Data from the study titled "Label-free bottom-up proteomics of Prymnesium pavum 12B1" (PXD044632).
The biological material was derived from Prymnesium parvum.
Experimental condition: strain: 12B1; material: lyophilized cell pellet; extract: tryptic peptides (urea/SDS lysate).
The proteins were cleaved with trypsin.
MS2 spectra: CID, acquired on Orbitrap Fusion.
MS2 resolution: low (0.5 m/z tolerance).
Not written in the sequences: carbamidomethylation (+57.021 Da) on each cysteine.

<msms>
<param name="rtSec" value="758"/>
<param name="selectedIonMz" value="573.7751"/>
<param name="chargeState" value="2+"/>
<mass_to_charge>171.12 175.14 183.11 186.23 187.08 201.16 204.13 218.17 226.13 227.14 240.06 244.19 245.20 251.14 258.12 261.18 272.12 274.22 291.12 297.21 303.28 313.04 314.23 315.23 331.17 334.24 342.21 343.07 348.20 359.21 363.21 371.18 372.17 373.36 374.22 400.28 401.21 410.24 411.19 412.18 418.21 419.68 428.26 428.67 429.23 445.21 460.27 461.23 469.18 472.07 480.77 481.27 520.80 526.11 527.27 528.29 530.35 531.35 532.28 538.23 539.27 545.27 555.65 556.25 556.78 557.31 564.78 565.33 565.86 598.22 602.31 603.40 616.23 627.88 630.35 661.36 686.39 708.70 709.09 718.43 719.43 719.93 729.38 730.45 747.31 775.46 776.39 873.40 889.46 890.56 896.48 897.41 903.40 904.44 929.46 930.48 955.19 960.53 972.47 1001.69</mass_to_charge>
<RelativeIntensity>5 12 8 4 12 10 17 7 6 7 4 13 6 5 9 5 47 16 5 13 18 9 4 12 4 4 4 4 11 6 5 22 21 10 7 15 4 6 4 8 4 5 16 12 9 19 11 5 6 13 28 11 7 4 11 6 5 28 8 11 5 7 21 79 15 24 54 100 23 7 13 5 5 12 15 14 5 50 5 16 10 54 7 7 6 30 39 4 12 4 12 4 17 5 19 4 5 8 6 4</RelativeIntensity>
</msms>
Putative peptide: GEANGGSNSVVR, probability 99%
Elemental formula: C44H75N17O19
Calculated monoisotopic mass: 1145.5425 Da
Precursor mass error: -6.0 ppm
Cleavages seen: 8 of 11
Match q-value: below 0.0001
Source protein: PDZ domain-containing protein (AB1Y20_016036, A0AB34K2R7)
Location: 656-667
Taxon: Prymnesium parvum
Observed mass: 1145.536 Da
Ions assigned:
- y1, 175.14
- b2, 187.08
- b3-H2O, 240.06
- b3, 258.12
- y2, 274.22
- b5-NH3, 412.18
- y9(2+), 445.21
- y4, 460.27
- b6-NH3, 469.18
- y10(2+), 480.77
- b7-NH3 or y5-H2O, 556.25
- prec-H2O(2+), 564.78
- y6, 661.36
- y7, 718.43
- y8, 775.46
- b10, 873.40
- y9, 889.46
- y9 13C, 890.56
- y10, 960.53
- b11, 972.47